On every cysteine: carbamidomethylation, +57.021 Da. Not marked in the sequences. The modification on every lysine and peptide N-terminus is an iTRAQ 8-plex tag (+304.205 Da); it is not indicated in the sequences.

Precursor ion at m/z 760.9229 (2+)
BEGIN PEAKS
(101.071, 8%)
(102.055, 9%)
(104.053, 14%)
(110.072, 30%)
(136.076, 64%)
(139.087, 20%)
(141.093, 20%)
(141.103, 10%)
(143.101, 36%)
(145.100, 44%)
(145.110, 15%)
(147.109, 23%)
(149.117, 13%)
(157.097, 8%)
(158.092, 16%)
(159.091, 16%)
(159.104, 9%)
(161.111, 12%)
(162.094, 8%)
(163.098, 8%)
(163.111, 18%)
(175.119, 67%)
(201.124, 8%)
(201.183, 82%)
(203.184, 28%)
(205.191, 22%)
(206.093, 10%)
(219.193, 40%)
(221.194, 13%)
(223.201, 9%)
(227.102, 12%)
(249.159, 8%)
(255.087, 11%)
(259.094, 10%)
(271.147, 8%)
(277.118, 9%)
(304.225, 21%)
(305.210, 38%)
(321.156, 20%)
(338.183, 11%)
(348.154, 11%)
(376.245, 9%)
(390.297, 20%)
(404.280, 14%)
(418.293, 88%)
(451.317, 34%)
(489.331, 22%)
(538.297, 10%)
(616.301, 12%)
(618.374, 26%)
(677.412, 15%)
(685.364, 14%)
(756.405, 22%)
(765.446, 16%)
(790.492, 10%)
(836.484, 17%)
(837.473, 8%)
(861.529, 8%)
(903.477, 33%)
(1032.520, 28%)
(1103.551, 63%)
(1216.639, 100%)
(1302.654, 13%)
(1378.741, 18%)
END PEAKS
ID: LAEFAFSLYR
P(correct): 0.99
Mods: only the fixed ones | Monoisotopic mass: 1519.8342 Da | Error: -1.9 ppm | Matched intensity: 39% | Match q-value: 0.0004 | Observed mass: 1519.831 Da | Order taken from the database: S7-L8
Annotation: 102.055 = immonium E, 136.076 = immonium Y, 158.092 = y1-NH3, 175.119 = y1, 321.156 = y2-NH3, 338.183 = y2, 348.154 = internal-AEF, 390.297 = a1, 418.293 = b1, 489.331 = b2, 538.297 = y4, 618.374 = b3, 685.364 = y5, 756.405 = y6, 765.446 = b4, 836.484 = b5, 903.477 = y7, 1032.520 = y8, 1103.551 = y9

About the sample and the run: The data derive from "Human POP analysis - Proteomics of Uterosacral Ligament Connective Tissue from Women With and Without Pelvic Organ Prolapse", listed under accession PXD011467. In terms of species, the sample is from Homo sapiens. Recorded for this sample: material: uterosacral ligament connective tissue. The digesting enzyme was trypsin. These spectra were measured on Q Exactive.